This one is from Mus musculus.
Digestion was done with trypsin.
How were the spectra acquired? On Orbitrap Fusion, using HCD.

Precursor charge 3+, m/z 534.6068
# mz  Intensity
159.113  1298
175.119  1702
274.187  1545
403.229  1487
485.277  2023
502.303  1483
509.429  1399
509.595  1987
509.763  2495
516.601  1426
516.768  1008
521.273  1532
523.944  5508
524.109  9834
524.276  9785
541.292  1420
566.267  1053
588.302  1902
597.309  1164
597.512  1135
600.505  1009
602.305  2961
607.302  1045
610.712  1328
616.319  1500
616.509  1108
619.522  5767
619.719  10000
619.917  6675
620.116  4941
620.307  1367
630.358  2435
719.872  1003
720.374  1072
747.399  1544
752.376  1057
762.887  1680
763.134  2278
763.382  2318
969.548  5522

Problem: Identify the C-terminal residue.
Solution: Arginine, symbol R.

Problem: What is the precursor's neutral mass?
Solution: Using (m/z − 1.00728) × 3, the mass is 1600.799 Da.

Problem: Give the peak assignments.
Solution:
| m/z | ion |
|---|---|
| 175.119 | y1 +R |
| 274.187 | y2 +V |
| 403.229 | y3 +E |
| 502.303 | y4 +V |
| 630.358 | y5 +Q |
| 969.548 | y7 +PK[+114.0429] |
| 485.277 | y7²⁺ |
| 607.302 | y9-NH3²⁺ |
| 159.113 | a2 |

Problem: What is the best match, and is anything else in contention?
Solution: VSANNM[+15.9949]PK[+114.0429]QVEVR
Probability: 0.99

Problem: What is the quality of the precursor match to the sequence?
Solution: Computed m/z 534.6070, giving -0.4 ppm error.